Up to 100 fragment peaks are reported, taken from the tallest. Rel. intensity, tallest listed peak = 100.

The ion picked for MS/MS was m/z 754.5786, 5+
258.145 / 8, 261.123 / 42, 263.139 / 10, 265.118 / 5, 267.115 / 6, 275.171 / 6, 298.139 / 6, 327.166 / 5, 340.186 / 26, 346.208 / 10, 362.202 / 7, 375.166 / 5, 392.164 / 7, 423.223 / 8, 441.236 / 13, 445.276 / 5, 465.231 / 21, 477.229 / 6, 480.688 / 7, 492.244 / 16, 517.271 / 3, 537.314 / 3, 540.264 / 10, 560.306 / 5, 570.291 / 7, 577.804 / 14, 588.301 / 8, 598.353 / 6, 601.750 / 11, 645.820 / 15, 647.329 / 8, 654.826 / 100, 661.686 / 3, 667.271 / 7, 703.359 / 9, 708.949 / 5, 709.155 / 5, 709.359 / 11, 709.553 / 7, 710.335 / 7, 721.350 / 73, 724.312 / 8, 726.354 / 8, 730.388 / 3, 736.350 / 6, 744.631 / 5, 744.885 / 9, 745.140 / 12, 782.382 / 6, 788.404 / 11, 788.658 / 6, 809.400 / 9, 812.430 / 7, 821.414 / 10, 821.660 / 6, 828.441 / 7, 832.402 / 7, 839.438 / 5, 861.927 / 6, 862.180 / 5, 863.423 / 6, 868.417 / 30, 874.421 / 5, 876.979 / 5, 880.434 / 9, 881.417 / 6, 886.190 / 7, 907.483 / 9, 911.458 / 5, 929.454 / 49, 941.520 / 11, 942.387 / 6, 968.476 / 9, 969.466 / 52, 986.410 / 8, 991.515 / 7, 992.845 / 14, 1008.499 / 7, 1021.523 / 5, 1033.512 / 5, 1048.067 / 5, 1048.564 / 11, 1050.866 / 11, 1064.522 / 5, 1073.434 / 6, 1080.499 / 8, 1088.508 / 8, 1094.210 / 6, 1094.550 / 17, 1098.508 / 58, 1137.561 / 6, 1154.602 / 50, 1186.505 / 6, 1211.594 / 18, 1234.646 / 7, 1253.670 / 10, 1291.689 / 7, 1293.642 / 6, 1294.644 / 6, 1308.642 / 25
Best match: INPYMSSPC(cam)HIEMILTEKEQIVPKPEEEVAQK picked at isotope +1
Probability correct: 0.90
Other contenders: nothing close
PTMs: carbamidomethylation on C9
Share of listed intensity explained: 23%
Bonds covered: 15 of 31
From protein: Large ribosomal subunit protein uL22 (RPL17, P18621)
Position in protein: 136-167
Observed mass: 3767.857 Da (M+1 peak)
Residues whose order the peaks leave open: I1-N2, P3-Y4, M5-S6, S7-I11, E12-I14, T16-K18, E19-I21, P23-K24, Q31-K32
Interpreted peaks: 1154.602 (y10), 929.454 (y8), 465.231 (y8++), 1094.550 (y28+++ 13C), 577.804 (y10++), 1048.564 (y18++ 13C), 709.359 (y30^5 13C2), 1253.670 (y11), 346.208 (y3), 703.359 (y6), 258.145 (y2-NH3), 991.515 (y17++), 812.430 (y14++), 1234.646 (y21++), 832.402 (y7), 1094.210 (y28+++), 275.171 (y2), 1048.067 (y18++), 445.276 (y4), 1021.523 (y26+++), 708.949 (y30^5), 709.155 (y30^5 13C)

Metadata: The sample under study is from Homo sapiens. Recorded for this sample: clinical group: rheumatoid arthritis; material: CD4+ T cells; treatment: tocilizumab; time: 4 months; method: LC-MS/MS Q Exactive. The peptides result from digestion with trypsin. The fragments were produced by HCD.